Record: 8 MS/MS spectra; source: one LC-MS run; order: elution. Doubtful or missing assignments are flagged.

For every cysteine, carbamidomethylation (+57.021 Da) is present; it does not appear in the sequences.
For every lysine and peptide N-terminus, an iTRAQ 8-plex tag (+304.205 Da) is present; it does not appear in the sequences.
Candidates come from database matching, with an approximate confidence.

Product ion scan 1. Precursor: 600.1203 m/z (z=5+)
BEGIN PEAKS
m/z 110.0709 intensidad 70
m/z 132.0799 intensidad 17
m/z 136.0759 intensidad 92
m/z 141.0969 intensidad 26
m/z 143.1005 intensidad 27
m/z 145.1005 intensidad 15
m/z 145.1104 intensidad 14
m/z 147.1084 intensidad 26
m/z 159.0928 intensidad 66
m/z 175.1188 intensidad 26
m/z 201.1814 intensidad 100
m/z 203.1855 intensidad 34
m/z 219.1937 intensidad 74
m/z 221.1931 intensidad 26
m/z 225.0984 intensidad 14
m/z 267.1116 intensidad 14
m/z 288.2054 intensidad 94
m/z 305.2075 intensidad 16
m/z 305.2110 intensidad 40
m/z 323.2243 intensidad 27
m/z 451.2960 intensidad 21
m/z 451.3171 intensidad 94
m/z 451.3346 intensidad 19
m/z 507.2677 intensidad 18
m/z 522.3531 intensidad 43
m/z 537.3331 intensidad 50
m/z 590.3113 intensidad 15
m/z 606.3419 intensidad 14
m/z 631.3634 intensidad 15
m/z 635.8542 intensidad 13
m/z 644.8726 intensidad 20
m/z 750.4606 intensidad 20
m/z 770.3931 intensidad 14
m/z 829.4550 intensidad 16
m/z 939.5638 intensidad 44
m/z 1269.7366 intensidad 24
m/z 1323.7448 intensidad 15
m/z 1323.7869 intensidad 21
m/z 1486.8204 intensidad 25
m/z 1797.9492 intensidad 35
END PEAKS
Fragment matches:
136.0759 immonium Y
159.0928 immonium W
305.2110 intact tag
451.3171 y1
507.2677 b2
522.3531 y2
939.5638 b3
1323.7869 b7
1486.8204 b8
Peptide: SDKPSSLYWVETQDGGDAK picked at isotope +1, probability 80%; alternatively SDKPSSLYWVETQ(deam)DGGDAK, probability 5%
Deamidation and a 13C precursor both add about 1 Da.
Observed mass: 2995.565 Da (M+1 peak)

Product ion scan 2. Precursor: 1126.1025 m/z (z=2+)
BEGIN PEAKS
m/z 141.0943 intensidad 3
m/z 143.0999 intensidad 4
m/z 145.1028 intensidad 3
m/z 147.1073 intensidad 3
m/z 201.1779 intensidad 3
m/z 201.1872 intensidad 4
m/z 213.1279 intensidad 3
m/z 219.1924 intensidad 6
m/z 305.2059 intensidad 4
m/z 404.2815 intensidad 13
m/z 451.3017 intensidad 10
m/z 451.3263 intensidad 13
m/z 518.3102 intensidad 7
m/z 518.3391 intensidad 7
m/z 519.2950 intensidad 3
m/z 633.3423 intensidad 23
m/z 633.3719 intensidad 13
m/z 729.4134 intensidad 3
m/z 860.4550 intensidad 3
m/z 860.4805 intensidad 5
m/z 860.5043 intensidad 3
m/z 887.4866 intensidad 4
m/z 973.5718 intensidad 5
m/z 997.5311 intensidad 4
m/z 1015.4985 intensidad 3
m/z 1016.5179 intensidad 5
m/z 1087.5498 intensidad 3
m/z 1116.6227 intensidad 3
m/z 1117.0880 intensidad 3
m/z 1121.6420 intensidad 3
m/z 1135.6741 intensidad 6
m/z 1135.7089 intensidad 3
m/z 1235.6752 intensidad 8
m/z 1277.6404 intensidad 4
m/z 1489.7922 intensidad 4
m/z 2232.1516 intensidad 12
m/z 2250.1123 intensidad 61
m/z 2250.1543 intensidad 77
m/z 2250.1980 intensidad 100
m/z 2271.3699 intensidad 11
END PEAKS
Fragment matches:
404.2815 b1
451.3263 y1
633.3423 b3
729.4134 y3
860.4805 b5
887.4866 y5
973.5718 b6
997.5311 y6-H2O
1117.0880 p-NH3++
1235.6752 b8
1277.6404 y8
1489.7922 y10
2250.1980 p
Peptide: VN(deam)NQVLFDQGTYDK picked at isotope +1, probability 35%; alternatively VNN(deam)QVLFDQGTYDK picked at isotope +1, probability 35%; alternatively VNNQ(deam)VLFDQGTYDK picked at isotope +1, probability 15%
Observed mass: 2250.190 Da (M+1 peak)

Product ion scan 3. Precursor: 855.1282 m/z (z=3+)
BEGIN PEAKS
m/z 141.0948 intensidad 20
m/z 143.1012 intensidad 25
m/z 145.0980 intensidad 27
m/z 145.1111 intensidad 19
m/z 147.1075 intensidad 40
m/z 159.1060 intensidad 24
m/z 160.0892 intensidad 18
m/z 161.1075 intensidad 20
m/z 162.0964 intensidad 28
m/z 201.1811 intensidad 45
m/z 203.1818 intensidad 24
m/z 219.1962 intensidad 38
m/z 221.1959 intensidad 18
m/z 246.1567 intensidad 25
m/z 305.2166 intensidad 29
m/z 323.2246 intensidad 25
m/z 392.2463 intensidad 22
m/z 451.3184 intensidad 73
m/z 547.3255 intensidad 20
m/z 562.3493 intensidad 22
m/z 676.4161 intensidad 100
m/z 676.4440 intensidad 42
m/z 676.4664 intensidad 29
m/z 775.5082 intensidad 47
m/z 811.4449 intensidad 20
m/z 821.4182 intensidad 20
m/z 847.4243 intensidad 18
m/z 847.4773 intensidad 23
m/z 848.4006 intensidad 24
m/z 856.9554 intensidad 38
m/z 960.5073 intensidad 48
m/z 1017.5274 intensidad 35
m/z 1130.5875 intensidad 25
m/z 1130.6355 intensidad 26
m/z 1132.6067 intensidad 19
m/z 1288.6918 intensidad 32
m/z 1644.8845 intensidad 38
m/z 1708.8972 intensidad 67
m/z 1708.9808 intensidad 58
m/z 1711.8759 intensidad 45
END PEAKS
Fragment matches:
451.3184 y1
562.3493 y2-NH3
775.5082 y4
847.4243 b5
960.5073 b6
1017.5274 b7
1288.6918 b10
Peptide: NQN(deam)GQLGLGTANDSLVPQK, probability 75%
Observed mass: 2562.363 Da

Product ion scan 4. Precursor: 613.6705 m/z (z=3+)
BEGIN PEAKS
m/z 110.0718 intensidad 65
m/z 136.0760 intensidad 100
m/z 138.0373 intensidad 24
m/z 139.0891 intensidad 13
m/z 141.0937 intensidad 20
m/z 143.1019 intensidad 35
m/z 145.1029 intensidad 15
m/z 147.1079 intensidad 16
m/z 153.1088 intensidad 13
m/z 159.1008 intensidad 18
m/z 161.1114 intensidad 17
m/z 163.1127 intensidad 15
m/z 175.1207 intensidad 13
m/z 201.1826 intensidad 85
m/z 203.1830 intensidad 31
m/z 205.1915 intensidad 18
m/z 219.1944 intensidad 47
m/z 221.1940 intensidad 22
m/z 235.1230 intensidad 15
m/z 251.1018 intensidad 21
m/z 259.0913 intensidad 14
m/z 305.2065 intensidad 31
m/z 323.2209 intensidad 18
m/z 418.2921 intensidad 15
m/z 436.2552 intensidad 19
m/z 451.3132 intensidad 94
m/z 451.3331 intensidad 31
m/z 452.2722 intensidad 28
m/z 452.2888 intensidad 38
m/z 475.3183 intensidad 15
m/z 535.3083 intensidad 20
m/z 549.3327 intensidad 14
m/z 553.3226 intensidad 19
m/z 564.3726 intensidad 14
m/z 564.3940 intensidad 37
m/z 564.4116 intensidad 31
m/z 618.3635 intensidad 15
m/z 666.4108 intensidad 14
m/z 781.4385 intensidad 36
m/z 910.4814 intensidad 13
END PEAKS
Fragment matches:
136.0760 immonium Y
451.3132 y1
452.2888 b1
535.3083 b2-H2O
553.3226 b2
564.3940 y2
666.4108 b3
781.4385 b4
910.4814 b5
Peptide: FTLDESN(deam)YIK, probability 75%; alternatively FTLDESNYIK picked at isotope +1, probability 20%
Deamidation and a 13C precursor both add about 1 Da.
Observed mass: 1837.990 Da

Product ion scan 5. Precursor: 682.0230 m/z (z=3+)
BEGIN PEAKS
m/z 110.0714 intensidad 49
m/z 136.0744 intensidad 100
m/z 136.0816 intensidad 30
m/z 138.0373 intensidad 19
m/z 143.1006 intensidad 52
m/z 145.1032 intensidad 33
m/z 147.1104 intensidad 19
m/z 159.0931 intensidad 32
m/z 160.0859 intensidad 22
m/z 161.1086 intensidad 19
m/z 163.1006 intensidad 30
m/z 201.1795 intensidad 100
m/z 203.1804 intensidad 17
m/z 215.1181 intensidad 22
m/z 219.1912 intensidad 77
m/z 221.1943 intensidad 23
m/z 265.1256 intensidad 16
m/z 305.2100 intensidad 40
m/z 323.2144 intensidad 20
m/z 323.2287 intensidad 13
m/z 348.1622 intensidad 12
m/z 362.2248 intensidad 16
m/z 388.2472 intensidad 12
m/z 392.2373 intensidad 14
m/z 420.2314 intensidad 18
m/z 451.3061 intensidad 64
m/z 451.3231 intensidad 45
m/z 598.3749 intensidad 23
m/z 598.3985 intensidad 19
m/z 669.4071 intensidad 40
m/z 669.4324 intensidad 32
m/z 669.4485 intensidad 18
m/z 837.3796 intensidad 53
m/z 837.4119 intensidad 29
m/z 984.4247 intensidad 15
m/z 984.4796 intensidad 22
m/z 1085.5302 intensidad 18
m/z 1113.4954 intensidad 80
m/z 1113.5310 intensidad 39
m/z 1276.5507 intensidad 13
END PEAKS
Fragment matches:
136.0744 immonium Y
305.2100 intact tag
392.2373 b1
451.3231 y1
598.3749 y2
669.4324 y3
837.3796 b5
1113.4954 b7
1276.5507 b8
Peptide: SQSDN(deam)FEYVAFK, probability 90%; alternatively SQ(deam)SDNFEYVAFK, probability 10%
The doubt is over which residue is modified.
PTMs: deamidation on N5
Backbone bonds with an ion: 7 of 11
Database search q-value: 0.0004
Observed mass: 2043.047 Da

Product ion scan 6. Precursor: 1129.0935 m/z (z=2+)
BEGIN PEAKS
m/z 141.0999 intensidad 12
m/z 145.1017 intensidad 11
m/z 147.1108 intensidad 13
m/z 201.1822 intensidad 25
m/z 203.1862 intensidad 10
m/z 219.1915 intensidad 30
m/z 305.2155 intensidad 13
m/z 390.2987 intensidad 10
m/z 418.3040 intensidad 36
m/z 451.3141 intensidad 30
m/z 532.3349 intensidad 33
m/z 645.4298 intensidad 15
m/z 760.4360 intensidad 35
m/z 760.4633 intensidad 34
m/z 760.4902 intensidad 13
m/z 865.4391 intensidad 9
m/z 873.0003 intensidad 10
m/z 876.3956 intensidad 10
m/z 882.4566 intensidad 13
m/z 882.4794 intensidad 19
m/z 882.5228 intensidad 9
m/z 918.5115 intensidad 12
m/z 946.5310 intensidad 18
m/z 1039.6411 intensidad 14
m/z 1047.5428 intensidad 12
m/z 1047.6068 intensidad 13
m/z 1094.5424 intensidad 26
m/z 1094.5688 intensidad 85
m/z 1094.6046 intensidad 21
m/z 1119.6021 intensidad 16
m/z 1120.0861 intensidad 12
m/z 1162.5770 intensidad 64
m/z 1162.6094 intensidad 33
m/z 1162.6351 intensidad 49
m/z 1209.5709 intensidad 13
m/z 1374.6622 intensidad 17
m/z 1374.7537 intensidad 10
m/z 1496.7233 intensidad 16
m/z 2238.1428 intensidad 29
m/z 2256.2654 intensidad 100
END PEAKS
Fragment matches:
305.2155 intact tag
390.2987 a1
418.3040 b1
451.3141 y1
532.3349 b2
645.4298 b3
760.4633 b4
882.4794 y5
946.5310 b5
1094.5688 y7
1120.0861 p-NH3++
1162.6094 b7
1209.5709 y8
1374.6622 b9
1496.7233 y10
Peptide: LNLDWTDPDQSSEK picked at isotope +1, probability 99%
PTMs: only the fixed ones
Backbone bonds with an ion: 9 of 13
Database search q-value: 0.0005
Observed mass: 2256.172 Da (M+1 peak)

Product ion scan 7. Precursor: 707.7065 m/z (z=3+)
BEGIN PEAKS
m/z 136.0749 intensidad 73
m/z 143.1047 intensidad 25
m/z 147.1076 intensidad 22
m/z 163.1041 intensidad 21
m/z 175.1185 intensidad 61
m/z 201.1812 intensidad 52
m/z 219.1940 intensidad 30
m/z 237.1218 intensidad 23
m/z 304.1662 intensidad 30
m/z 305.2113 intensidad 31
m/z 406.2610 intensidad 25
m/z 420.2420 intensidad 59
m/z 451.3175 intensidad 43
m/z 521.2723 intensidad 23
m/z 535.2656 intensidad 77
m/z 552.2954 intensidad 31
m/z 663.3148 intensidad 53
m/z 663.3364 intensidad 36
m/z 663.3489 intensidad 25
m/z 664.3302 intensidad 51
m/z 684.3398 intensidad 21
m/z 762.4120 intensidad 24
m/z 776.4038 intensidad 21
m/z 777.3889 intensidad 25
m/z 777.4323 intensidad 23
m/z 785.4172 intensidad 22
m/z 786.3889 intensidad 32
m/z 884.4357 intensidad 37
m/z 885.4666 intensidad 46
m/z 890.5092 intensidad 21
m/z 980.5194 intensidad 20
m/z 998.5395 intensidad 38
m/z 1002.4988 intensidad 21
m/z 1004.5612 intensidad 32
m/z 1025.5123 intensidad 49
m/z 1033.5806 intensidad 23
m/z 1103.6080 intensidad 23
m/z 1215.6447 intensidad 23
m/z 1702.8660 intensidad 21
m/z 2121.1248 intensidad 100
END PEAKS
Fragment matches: no ion series assigned
Peptide: unknown
Observed mass: 2120.098 Da

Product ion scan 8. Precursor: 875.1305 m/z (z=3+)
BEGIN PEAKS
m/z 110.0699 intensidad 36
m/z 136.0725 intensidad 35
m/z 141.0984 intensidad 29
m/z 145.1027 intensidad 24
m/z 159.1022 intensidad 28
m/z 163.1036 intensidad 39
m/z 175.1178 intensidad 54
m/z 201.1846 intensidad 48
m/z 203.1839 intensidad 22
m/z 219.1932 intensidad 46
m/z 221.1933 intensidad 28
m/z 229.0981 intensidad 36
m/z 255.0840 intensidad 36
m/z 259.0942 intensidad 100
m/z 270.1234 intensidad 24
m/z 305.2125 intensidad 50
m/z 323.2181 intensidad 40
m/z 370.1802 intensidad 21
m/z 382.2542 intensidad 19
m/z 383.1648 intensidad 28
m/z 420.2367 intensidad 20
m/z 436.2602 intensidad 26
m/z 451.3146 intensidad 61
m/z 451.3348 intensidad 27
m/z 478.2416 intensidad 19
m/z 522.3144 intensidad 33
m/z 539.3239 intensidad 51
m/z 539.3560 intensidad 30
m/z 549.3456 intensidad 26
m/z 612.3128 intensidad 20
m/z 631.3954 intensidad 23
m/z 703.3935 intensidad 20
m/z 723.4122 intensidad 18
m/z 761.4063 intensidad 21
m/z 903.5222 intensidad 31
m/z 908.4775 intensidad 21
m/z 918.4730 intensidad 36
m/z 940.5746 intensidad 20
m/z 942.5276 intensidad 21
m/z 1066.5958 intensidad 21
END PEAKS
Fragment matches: no ion series assigned
Peptide: unknown
Observed mass: 2622.370 Da

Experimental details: The biological source of the sample is Arachis hypogaea. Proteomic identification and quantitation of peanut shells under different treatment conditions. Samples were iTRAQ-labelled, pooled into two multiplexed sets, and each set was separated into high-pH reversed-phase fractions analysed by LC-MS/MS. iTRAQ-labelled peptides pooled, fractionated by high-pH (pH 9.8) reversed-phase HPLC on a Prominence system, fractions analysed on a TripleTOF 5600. Protein digestion was performed with trypsin. For these measurements the instrument was TripleTOF 5600.